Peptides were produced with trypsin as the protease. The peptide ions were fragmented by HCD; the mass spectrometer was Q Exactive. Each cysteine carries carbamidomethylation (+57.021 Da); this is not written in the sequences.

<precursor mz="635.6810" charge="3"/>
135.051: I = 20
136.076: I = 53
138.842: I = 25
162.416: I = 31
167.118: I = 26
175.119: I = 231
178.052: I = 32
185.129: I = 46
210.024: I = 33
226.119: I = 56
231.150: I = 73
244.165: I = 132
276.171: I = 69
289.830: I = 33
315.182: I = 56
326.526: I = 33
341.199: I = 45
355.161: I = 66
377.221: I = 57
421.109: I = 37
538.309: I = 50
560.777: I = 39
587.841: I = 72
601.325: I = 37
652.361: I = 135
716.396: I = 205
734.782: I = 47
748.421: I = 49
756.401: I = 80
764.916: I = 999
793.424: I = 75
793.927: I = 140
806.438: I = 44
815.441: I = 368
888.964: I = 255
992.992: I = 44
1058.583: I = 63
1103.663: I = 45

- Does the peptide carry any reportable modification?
  No, nothing to report.

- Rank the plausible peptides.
  1. KFTPQEVGMATVTALRR, probability 0.99

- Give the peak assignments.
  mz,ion
175.119,y1
538.309,y10++
587.841,y11++
652.361,y12++
716.396,y13++
764.916,y14++
815.441,y15++
888.964,y16++
276.171,b2
377.221,b3
1058.583,y10-NH3
756.401,y14-NH3++
806.438,y15-H2O++
185.129,internal AL
226.119,internal PQ
355.161,internal PQE

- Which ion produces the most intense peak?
  It is y14++ at m/z 764.916: the last 14 residues (PQEVGMATVTALRR), charge 2+.

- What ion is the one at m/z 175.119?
  The signal at m/z 175.119 corresponds to y1, namely the last residue (R), charge 1+.